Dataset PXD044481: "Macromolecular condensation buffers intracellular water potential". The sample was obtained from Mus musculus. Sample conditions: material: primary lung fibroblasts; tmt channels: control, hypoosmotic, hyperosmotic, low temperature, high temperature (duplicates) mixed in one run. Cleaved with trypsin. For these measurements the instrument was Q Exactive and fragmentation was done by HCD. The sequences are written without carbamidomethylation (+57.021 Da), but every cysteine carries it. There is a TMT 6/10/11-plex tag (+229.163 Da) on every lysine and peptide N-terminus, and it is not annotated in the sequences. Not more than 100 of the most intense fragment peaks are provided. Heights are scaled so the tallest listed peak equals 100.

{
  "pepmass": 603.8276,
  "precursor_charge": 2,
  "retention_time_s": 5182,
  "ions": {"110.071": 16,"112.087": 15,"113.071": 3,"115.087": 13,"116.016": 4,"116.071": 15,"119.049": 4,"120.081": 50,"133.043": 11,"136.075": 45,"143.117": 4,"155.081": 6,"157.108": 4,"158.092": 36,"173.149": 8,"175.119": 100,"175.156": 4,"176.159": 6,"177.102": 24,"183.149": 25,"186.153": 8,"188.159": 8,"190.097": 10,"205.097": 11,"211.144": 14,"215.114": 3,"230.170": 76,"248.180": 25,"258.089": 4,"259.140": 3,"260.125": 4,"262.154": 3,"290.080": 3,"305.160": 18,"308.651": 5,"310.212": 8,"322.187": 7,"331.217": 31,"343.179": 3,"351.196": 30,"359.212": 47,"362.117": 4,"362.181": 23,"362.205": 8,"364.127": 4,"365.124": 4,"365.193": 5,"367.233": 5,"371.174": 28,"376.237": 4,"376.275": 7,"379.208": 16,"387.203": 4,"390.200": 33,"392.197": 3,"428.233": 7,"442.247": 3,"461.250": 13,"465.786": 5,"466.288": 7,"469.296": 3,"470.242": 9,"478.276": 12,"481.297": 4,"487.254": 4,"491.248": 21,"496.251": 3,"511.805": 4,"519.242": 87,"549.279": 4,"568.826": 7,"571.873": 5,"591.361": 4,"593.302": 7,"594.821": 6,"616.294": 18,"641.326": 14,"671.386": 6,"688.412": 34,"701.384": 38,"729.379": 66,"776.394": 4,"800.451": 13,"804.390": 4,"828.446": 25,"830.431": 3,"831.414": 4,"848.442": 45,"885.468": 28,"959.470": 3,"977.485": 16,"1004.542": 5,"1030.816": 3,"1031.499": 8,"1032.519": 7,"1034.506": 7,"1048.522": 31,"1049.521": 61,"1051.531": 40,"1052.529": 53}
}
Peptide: ECPIVGFR - secure
Theoretical neutral mass: 1205.6430 Da
Matched intensity: 61%
Backbone bonds with an ion: 7 of 7
Protein's organism: Mus musculus
Precursor neutral mass: 1205.641 Da
Order taken from the database: none
Fragment matches:
| m/z | ion |
|---|---|
| 175.12 | y1 |
| 322.19 | y2 |
| 379.21 | y3 |
| 478.28 | y4 |
| 591.36 | y5 |
| 688.41 | y6 |
| 848.44 | y7 |
| 359.21 | b1 |
| 519.24 | b2 |
| 616.29 | b3 |
| 729.38 | b4 |
| 828.45 | b5 |
| 885.47 | b6 |
| 157.11 | y1-H2O |
| 158.09 | y1-NH3 |
| 305.16 | y2-NH3 |
| 362.18 | y3-NH3 |
| 461.25 | y4-NH3 |
| 671.39 | y6-NH3 |
| 831.41 | y7-NH3 |
| 331.22 | a1 |
| 491.25 | a2 |
| 701.38 | a4 |
| 800.45 | a5 |
| 594.82 | precursor-H2O(2+) |
| 177.10 | internal GF-CO |
| 183.15 | internal PI-CO |
| 205.10 | internal GF |
| 211.14 | internal PI |
| 258.09 | internal CP |
| 310.21 | internal PIV |
| 367.23 | internal PIVG |
| 371.17 | internal CPI |
| 470.24 | internal CPIV |
| 112.09 | imm R-NH3 |
| 120.08 | imm F |
| 133.04 | imm C(cam) |
| 230.17 | whole tag |